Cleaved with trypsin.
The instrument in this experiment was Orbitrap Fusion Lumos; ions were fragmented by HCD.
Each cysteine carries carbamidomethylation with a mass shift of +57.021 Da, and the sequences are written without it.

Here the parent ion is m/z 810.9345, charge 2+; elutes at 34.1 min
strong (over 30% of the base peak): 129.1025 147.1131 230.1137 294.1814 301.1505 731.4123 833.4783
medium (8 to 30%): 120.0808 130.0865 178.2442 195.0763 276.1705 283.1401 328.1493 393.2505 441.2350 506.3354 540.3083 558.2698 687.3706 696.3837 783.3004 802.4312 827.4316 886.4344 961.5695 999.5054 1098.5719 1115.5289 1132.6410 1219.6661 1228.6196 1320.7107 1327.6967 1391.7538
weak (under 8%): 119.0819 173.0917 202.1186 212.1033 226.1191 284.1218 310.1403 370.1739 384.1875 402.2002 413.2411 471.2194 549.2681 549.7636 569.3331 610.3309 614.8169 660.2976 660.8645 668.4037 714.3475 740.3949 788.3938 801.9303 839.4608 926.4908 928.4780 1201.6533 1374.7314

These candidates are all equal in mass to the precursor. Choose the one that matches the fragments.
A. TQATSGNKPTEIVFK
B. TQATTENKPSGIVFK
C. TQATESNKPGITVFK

Pick A, TQATSGNKPTEIVFK.

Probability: 99%
Interpreted peaks: 120.0808 (imm(F)); 129.1025 (y1-H2O); 130.0865 (y1-NH3); 147.1131 (y1); 173.0917 (internal-AT); 202.1186 (a2); 212.1033 (b2-H2O); 230.1137 (b2); 276.1705 (y2-H2O); 283.1401 (b3-H2O); 284.1218 (b3-NH3); 294.1814 (y2); 301.1505 (b3); 310.1403 (internal-PTE-H2O); 328.1493 (internal-PTE); 384.1875 (b4-H2O); 393.2505 (y3); 402.2002 (b4); 441.2350 (internal-PTEI); 471.2194 (b5-H2O); 506.3354 (y4); 549.2681 (b11-H2O^2); 549.7636 (b11-NH3^2); 558.2698 (b11^2); 610.3309 (y11^2); 614.8169 (b12^2); 660.2976 (b7); 660.8645 (y12^2); 687.3706 (y13-H2O^2); 696.3837 (y13^2); 788.3938 (b8); 801.9303 (precursor-H2O^2); 802.4312 (precursor-NH3^2); 833.4783 (y7); 961.5695 (y8); 1115.5289 (b11); 1132.6410 (y10); 1201.6533 (y11-H2O); 1219.6661 (y11); 1228.6196 (b12); 1320.7107 (y12); 1327.6967 (b13); 1374.7314 (y13-NH3); 1391.7538 (y13)